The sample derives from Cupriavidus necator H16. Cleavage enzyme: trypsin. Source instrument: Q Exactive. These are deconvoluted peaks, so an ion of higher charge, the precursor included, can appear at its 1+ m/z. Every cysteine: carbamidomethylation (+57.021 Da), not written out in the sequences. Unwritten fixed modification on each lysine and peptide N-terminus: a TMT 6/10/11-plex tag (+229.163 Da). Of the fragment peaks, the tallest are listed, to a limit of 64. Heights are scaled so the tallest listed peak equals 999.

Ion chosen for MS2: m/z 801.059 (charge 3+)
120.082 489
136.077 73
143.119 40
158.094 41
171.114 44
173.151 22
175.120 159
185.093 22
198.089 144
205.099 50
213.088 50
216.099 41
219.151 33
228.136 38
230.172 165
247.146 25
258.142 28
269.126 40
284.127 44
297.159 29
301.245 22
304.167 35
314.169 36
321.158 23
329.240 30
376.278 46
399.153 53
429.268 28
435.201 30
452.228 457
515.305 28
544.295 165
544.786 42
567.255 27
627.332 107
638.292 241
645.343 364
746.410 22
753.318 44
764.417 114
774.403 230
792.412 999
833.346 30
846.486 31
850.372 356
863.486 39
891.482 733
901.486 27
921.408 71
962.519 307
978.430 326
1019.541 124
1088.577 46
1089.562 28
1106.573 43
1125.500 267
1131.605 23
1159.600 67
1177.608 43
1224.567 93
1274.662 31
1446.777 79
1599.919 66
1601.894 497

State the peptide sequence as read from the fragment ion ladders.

Precursor m/z 801.059 at 3+ works out to 2400.155 Da neutral mass.

y ladder from the C-terminus, baseline water + proton = 19.018:
y1 175.120: +156.102 = R
y(n) 452.228: +277.108 = tentatively N + Y, order unknown
y(n) 567.255: +115.027 = D
y(n) 638.292: +71.037 = A
y(n) 753.318: +115.026 = D
y(n) 850.372: +97.054 = P
y(n) 921.408: +71.036 = A
y(n) 978.430: +57.022 = G
y(n) 1125.500: +147.070 = F
y(n) 1224.567: +99.067 = V
Whole peptide (MH+) minus the last y ion: 1176.60 = a gap that this step does not resolve

From the N-terminus, the b series, with one proton (1.007) as its origin:
b(n) 429.268: +428.261 = tentatively A + Q, after taking off the terminal +229.16, order unknown
b(n) 544.295: +115.027 = D
b(n) 645.343: +101.048 = T
b(n) 792.412: +147.069 = F
b(n) 891.482: +99.070 = V
b(n) 962.519: +71.037 = A
b(n) 1019.541: +57.022 = G
b(n) 1106.573: +87.032 = S
b(n) 1177.608: +71.035 = A

So far the sequence reads <428.261>DTFVAGSAVFGAPDAD<277.108>R, with masses in place of the unread parts.

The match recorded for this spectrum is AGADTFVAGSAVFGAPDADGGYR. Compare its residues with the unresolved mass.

Gap 428.261 -> [TMT6plex]-AGA (428.259)
Gap 277.108 -> GGY (277.106)
Calculated mass 2400.155 Da; observed 2400.155 Da.

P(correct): 99%
Peak identities: 120.082 = imm(F); 136.077 = imm(Y); 143.119 = int(VA-CO); 158.094 = y1-NH3; 171.114 = int(VA); 175.120 = y1; 185.093 = int(PD-CO); 198.089 = int(AGS-H2O); 205.099 = int(FG); 213.088 = int(PD); 216.099 = int(AGS); 219.151 = int(FV-CO); 228.136 = int(VAG); 230.172 = cleaved tag; 247.146 = int(FV); 284.127 = int(APD); 304.167 = int(VFG); 321.158 = y2-NH3; 399.153 = int(PDAD); 429.268 = b3; 435.201 = y4-NH3; 452.228 = y4; 544.295 = b4; 567.255 = y5; 627.332 = b5-H2O; 638.292 = y6; 645.343 = b5; 753.318 = y7; 764.417 = a6; 774.403 = b6-H2O; 792.412 = b6; 833.346 = y8-NH3; 850.372 = y8; 863.486 = a7; 891.482 = b7; 921.408 = y9; 962.519 = b8; 978.430 = y10; 1019.541 = b9; 1106.573 = b10; 1125.500 = y11; 1159.600 = b11-H2O; 1177.608 = b11; 1224.567 = y12